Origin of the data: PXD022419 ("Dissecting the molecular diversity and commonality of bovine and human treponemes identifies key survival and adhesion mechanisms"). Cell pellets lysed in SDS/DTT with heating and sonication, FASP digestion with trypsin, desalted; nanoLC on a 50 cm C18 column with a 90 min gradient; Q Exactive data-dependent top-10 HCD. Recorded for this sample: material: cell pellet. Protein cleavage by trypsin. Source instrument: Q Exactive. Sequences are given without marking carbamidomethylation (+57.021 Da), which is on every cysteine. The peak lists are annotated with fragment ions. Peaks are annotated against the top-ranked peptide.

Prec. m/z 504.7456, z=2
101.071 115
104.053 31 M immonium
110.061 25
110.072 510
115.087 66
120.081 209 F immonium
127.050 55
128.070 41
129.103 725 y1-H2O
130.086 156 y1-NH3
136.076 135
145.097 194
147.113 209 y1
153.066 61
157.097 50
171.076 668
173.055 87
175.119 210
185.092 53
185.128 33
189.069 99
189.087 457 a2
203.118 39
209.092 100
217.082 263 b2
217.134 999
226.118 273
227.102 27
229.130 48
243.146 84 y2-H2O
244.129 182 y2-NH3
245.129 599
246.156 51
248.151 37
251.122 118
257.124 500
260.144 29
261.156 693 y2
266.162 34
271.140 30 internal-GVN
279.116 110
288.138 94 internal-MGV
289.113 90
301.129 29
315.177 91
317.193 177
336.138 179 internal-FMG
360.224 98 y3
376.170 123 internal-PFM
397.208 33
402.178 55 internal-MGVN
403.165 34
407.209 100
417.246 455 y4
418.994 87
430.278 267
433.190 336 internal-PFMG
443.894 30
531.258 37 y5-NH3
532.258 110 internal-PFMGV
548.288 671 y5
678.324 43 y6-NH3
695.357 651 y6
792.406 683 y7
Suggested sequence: TDPFMGVNK - 99%
Elemental formula: C44H69N11O14S; Calculated mass: 1007.4746 Da; Mass error: +2.0 ppm; Intensity explained: 51%; Bonds covered: 7 of 8; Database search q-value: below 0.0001; Source protein: Citrate lyase alpha chain (citF, A0AAE6IU37)